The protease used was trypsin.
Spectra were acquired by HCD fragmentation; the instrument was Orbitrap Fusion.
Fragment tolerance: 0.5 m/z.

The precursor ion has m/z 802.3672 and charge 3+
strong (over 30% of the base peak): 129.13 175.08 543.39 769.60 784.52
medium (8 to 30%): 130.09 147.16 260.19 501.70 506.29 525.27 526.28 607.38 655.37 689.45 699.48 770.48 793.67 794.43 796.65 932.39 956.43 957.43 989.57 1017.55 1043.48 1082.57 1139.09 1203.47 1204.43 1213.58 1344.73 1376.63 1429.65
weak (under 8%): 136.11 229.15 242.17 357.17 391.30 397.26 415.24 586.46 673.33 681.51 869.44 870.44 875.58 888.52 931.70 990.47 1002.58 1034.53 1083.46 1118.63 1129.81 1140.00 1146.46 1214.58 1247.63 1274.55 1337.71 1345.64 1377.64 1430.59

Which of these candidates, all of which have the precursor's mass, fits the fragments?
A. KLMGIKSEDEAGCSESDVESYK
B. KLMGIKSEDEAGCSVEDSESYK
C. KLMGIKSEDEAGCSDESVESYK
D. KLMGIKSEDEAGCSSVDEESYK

D, i.e. KLMGIKSEDEAGCSSVDEESYK.

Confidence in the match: 99%
Ions assigned:
ion	m/z
y1-H2O	129.13
immonium Y	136.11
y1	147.16
b2	242.17
y3	397.26
b9²⁺	501.70
b5-H2O	525.27
y4	526.28
b5	543.39
y5	655.37
b20³⁺	699.48
precursor-H2O³⁺	796.65
y7	869.44
y8	956.43
y8 isotope	957.43
b9	1002.58
y9	1043.48
y20²⁺	1082.57
y21²⁺	1139.09
y10	1146.46
y11	1203.47
y11 isotope	1204.43
y12	1274.55
b13-H2O	1344.73